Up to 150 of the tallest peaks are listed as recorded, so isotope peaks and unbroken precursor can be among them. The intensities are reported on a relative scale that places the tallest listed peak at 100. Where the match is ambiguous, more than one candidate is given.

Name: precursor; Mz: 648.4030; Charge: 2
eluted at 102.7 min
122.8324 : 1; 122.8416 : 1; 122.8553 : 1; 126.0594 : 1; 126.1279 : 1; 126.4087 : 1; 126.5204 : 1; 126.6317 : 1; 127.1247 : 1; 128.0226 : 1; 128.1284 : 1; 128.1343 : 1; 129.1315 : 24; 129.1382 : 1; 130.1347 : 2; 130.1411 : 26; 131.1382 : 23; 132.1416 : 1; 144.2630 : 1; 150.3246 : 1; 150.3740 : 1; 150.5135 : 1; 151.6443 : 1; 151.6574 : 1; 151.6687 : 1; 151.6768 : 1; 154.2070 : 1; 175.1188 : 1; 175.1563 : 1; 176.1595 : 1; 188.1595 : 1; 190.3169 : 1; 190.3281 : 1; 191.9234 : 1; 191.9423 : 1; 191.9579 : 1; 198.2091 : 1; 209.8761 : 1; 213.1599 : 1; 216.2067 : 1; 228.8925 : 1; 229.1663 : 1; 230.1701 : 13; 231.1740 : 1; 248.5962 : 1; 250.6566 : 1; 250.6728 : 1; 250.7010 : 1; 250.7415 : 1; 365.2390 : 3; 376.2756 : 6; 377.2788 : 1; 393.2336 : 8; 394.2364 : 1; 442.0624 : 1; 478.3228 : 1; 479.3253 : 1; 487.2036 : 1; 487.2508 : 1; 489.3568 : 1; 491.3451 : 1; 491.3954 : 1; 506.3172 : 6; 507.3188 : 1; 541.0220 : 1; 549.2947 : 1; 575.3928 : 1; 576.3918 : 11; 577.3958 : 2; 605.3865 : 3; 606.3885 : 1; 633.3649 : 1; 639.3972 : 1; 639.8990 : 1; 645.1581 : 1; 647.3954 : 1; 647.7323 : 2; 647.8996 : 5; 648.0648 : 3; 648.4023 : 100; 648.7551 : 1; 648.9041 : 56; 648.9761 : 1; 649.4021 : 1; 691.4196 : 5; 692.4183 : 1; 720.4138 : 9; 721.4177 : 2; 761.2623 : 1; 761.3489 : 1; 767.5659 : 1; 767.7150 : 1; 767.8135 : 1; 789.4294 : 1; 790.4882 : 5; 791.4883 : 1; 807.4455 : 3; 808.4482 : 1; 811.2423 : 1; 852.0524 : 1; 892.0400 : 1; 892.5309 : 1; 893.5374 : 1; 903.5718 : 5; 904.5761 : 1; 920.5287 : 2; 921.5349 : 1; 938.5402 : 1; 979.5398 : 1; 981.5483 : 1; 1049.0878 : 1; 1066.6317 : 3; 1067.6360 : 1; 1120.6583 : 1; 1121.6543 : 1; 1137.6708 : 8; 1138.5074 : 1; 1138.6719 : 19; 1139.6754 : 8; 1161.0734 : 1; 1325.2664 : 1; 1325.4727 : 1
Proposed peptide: (tmt)-YLVDSIK(tmt), probability 99%
Formula: C55[13C]8H104N10[15N]2O16; Share of listed intensity explained: 80%; Backbone bonds with an ion: 6 of 6; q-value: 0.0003; Observed mass: 1294.791 Da
Ions assigned: reporter (126.1279); reporter (127.1247); reporter (128.1284); reporter (128.1343); reporter (129.1315); reporter (129.1382); reporter (130.1347); reporter (130.1411); reporter (131.1382); reporter isotope (132.1416); internal-LV (213.1599); intact tag (230.1701); intact tag isotope (231.1740); a1 (365.2390); y1 (376.2756); y1 isotope (377.2788); b1 (393.2336); b1 isotope (394.2364); a2 (478.3228); a2 isotope (479.3253); y2 (489.3568); b2 (506.3172); b2 isotope (507.3188); y3 (576.3918); y3 isotope (577.3958); b3 (605.3865); b3 isotope (606.3885); precursor-H2O++ (639.3972); precursor-H2O++ isotope (639.8990); precursor++ (648.4023); precursor++ isotope (648.9041); precursor++ 2nd isotope (649.4021); y4 (691.4196); a4 (692.4183); b4 (720.4138); b4 isotope (721.4177); b5-H2O (789.4294); y5 (790.4882); y5 isotope (791.4883); b5 (807.4455); b5 isotope (808.4482); a6 (892.5309); a6 isotope (893.5374); y6 (903.5718); y6 isotope (904.5761); b6 (920.5287); b6 isotope (921.5349)

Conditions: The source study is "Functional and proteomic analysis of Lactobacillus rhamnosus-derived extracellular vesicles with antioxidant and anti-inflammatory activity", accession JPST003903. The origin of the sample is Lacticaseibacillus rhamnosus. Sample conditions: strain: BS-Pro-8 (KCTC 15876BP); material: bacterial vesicles (extracellular vesicles and cell-derived vesicles, pooled); method: TMT 6-plex, nano-LC C18, Orbitrap Exploris 480; tmt channels: extracellular vesicles and cell-derived vesicles. The enzyme used for digestion was trypsin. Precursor fragmentation: HCD.